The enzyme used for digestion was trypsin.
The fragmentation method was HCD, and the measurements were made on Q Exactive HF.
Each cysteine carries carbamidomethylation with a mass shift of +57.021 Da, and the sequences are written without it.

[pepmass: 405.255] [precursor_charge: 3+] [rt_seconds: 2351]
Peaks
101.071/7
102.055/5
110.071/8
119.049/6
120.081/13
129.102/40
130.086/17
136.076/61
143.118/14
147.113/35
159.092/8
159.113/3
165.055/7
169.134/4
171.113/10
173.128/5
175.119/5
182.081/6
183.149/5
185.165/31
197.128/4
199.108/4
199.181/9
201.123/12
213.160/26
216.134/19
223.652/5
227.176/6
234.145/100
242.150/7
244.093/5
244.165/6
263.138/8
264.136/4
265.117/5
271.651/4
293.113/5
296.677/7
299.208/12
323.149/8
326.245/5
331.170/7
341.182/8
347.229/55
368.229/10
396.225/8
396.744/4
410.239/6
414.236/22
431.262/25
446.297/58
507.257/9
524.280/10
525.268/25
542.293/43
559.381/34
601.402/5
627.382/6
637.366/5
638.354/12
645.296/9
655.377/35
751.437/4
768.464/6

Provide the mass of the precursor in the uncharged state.
The m/z less the proton mass (1.00728), all multiplied by 3, is 1212.743 Da.

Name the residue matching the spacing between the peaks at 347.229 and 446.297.
The spacing comes out at 99.068. That corresponds to valine (V), residue mass 99.068.

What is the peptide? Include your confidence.
EKQRLLVLSK - good

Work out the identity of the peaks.
101.071: immonium Q, 102.055: a1, 129.102: y1-H2O, 130.086: y1-NH3, 147.113: y1, 173.128: int. LS-CO, 185.165: int. LV-CO, 199.181: int. LL-CO, 201.123: int. LS, 213.160: int. LV, 216.134: y2-H2O, 223.652: y4++, 227.176: int. LL, 234.145: y2, 326.245: int. LLV, 347.229: y3, 446.297: y4, 559.381: y5